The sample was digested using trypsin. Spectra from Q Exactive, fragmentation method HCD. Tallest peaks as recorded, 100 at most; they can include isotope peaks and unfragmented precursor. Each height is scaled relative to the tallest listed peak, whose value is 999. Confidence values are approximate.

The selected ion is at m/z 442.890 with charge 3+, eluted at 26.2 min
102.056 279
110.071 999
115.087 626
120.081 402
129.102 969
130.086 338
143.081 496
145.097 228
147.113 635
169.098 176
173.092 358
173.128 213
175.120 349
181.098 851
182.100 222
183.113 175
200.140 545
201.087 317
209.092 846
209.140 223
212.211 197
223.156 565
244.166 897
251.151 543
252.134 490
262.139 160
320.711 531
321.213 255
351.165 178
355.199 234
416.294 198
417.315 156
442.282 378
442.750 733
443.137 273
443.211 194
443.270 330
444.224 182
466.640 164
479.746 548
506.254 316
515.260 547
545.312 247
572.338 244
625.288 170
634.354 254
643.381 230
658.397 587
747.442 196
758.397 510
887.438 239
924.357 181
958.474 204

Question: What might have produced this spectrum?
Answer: EPAAAEDAAKEPK (confidence 0.99)

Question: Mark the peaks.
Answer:
147.11 y1
244.17 y2
251.15 y4++
572.34 y5
643.38 y6
758.40 y7
887.44 y8
958.47 y9
479.75 y9++
515.26 y10++
129.10 y1-H2O
130.09 y1-NH3
355.20 y3-H2O
506.25 y10-H2O++
209.09 b2-H2O
351.17 b4-H2O
102.06 a1

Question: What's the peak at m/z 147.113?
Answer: That's y1 at m/z 147.113, in other words the last residue (K), charge 1+.

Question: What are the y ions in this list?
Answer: y1, y2, y4, y5, y6, y7, y8, y9 and y10.

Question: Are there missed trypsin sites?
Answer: 1 left uncut: after K10.